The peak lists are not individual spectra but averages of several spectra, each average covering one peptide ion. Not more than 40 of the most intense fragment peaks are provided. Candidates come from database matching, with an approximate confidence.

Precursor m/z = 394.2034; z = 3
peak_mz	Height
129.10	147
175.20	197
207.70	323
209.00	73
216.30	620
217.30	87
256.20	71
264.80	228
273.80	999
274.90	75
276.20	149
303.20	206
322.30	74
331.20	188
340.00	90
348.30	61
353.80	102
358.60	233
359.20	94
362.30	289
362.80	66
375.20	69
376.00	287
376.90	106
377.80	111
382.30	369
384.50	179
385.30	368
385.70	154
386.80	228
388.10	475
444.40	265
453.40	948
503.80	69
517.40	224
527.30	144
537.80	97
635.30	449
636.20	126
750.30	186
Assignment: FKDEDDKKR (0.99)
Calculated mass: 1179.5884 Da; Explained intensity: 62%; Organism: Schizosaccharomyces pombe; Order not shown by the fragments: D3-E4
Ion assignments: 175.20 (y1), 303.20 (y2), 216.30 (y3^2), 273.80 (y4^2), 331.20 (y5^2), 453.40 (y7^2), 517.40 (y8^2), 276.20 (b2), 635.30 (b5), 750.30 (b6), 376.00 (b6^2), 503.80 (b8^2), 322.30 (y5-H2O^2), 386.80 (y6-H2O^2), 444.40 (y7-H2O^2), 388.10 (precursor-H2O^3), 636.20 (b5 isotope)

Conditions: The sample analysed here came from Schizosaccharomyces pombe. The experiment used CID for fragmentation. Fragment tolerance: 0.5 m/z.